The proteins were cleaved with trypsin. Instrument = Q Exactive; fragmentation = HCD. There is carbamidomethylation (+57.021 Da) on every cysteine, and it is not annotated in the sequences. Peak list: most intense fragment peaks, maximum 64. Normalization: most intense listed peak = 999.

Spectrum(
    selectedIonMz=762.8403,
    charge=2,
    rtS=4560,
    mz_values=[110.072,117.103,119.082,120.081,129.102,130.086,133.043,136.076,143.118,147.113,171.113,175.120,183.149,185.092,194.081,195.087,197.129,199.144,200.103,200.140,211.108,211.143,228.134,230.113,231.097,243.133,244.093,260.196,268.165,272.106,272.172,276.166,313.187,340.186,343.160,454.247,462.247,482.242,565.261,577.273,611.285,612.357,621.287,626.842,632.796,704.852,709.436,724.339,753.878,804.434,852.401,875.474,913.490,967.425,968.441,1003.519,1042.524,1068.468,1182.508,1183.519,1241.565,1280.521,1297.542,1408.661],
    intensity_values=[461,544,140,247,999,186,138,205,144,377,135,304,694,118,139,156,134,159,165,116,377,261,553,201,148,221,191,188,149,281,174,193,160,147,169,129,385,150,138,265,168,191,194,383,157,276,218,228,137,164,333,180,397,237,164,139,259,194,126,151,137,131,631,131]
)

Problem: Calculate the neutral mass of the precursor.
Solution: Using (m/z − 1.00728) × 2, the mass is 1523.666 Da.

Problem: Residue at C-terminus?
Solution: That is arginine (R).

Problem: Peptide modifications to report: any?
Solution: No reportable modification.

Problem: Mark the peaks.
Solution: 120.08 imm(F), 175.12 y1, 200.14 a2, 211.11 b2-NH3, 228.13 b2, 276.17 y2, 343.16 b3, 462.25 y3, 577.27 y4, 724.34 y5, 852.40 y6, 967.43 y7, 1068.47 y8, 1182.51 y9, 1183.52 y9 13C, 1280.52 y10-NH3, 1297.54 y10

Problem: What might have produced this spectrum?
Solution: VQDNTDQFDWTR
Confidence: secure

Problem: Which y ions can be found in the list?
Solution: y1, y2, y3, y4, y5, y6, y7, y8, y9 and y10.

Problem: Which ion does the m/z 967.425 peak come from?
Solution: The signal at m/z 967.425 is annotated y7: the last 7 residues (DQFDWTR), charge 1+.

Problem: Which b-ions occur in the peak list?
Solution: b2 and b3.